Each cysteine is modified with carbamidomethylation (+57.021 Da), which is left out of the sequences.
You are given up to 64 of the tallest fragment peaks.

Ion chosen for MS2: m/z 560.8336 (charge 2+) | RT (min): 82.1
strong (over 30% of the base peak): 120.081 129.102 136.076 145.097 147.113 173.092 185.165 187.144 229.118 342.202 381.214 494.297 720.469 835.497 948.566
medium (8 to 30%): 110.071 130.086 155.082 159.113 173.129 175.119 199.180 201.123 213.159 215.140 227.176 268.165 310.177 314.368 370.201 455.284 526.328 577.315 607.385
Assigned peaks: 147.113 = y1; 310.177 = y2; 381.214 = y3; 494.297 = y4; 607.385 = y5; 720.469 = y6; 835.497 = y7; 948.566 = y8; 173.092 = b2; 129.102 = y1-H2O; 130.086 = y1-NH3; 155.082 = b2-H2O; 268.165 = b3-H2O; 145.097 = a2; 187.144 = int TL-CO; 199.180 = int LL-CO; 201.123 = int LD-CO; 215.140 = int TL; 227.176 = int LL; 229.118 = int LD; 342.202 = int LDL; 455.284 = int LDLL; 136.076 = Imm-Y
Hits: {"ATLDLLIAYK": 0.99}
Modifications: none | Chemical formula: C53H89N11O15 | Calculated monoisotopic mass: 1119.6540 Da | Precursor error: -1.2 ppm | Intensity explained: 80% | Backbone bonds with an ion: 8 of 9 | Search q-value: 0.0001 | Protein match: Importin N-terminal domain-containing protein (LOC101260377, A0A3Q7I900) | Location: 871-880 | Taxon: Solanum lycopersicum | Measured neutral mass: 1119.653 Da

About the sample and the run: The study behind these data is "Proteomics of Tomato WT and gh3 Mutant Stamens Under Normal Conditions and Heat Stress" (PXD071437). The sample is from Solanum lycopersicum. Digestion protease: trypsin. What were the spectra measured on? Q Exactive.